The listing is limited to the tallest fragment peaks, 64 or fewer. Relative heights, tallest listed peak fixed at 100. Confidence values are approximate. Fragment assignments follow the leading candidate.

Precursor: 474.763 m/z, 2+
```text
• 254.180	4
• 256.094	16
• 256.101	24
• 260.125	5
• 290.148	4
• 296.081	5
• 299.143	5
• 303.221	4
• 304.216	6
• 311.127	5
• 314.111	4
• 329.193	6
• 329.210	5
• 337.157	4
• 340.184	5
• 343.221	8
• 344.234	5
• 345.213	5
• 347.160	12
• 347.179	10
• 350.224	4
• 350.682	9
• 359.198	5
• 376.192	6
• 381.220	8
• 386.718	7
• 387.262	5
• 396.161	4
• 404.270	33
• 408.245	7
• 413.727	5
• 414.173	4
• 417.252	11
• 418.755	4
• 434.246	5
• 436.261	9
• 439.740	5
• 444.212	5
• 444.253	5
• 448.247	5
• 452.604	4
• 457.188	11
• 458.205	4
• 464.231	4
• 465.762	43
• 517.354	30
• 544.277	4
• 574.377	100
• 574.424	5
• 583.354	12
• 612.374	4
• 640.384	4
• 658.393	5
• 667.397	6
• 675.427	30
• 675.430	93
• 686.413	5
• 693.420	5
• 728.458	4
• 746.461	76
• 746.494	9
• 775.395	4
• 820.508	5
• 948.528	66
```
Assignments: y5+ 574.377; y7+ 746.461; precursor+ 948.528; precursor-H2O++ 465.762; y3+ 404.270; y4+ 517.354; y6+ 675.427; b3-H2O+ 256.094; y8++ 417.252; y8-H2O++ 408.245; y6-NH3+ 658.393; y6-H2O++ 329.210; b5-H2O+ 414.173; y7-H2O+ 728.458; y2+ 303.221
Call: DSATGLTKR (99%)
Elemental formula: C38H69N13O15; Explained intensity: 53%; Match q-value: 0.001; Observed mass: 947.511 Da; Order not shown by the fragments: K8-R9

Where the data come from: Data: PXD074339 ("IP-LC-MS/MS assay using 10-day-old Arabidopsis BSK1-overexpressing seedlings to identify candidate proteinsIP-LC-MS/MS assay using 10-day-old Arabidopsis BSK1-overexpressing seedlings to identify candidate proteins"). Sampled organism(s): Arabidopsis thaliana. Recorded for this sample: material: seedlings; time: 10 days; extract: anti-GFP immunoprecipitation. The proteins were cleaved with trypsin. Acquisition details: instrument timsTOF Pro, fragmentation CID.